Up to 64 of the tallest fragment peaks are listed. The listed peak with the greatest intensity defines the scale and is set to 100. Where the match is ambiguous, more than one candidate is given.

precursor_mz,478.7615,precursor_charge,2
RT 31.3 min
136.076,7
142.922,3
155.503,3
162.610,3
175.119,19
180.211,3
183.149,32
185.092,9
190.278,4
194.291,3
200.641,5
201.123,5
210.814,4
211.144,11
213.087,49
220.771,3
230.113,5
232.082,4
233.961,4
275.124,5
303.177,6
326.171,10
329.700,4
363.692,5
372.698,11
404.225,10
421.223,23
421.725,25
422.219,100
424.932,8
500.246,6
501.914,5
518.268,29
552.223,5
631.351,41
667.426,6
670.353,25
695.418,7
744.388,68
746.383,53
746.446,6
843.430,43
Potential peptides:
#1 IPDINTGAR (0.99)
Precursor error: -0.3 ppm | Cleavages seen: 7 of 8 | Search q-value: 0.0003 | Protein: Uncharacterized protein (THSYN_22185, A0A2K8UCX3) | Residues: 214-222 | Protein's organism: Candidatus Thiodictyon | Residues whose order the peaks leave open: G7-A8
Fragment matches:
mz,ion
175.119,y1
303.177,y3
404.225,y4
518.268,y5
631.351,y6
746.383,y7
843.430,y8
422.219,y8 2+
211.144,b2
326.171,b3
183.149,a2
185.092,int(PD-CO)
213.087,int(PD)
230.113,int(TGA)

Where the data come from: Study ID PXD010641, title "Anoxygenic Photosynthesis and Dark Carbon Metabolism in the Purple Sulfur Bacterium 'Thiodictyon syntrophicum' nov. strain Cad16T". Organism: Candidatus Thiodictyon syntrophicum str. Cad16. Sample details: strain: Cad16T; genome: GCA_002813775.1; material: cells from in situ dialysis bag culture; medium: autotrophic Pfennig's medium II; setting: Lake Cadagno chemocline, in situ. enzyme=trypsin. Acquisition: HCD on Q Exactive.